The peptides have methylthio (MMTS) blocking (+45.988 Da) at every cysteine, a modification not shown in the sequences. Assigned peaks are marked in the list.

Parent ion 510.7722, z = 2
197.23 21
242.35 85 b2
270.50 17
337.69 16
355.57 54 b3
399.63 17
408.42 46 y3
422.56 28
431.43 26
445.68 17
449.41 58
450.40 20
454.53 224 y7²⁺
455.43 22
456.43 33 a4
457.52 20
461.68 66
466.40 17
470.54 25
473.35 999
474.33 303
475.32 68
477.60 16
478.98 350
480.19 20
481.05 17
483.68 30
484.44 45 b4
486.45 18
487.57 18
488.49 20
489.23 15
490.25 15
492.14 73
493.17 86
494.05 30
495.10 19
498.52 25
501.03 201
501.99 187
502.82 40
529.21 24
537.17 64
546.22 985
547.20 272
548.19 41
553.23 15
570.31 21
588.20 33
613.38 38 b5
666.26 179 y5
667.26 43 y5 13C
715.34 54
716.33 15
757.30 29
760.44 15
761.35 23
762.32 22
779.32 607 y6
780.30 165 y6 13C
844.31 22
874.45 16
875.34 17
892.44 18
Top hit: IKIEEM[Oxidation]NK
Match confidence: 99%
Molecular formula: C43H77N11O15S
Calculated monoisotopic mass: 1019.5321 Da
Precursor error: -2.2 ppm
Explained intensity: 25%
Taxon: Bemisia tabaci
Precursor neutral mass: 1019.530 Da

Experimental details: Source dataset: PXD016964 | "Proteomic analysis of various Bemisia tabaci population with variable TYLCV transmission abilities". The material is from Bemisia tabaci. Sample conditions: material: whole adult insects; medium: cotton seedlings. Proteins were proteolysed with trypsin. Data were collected on LTQ Orbitrap Velos. MS2 resolution: low (0.5 m/z tolerance).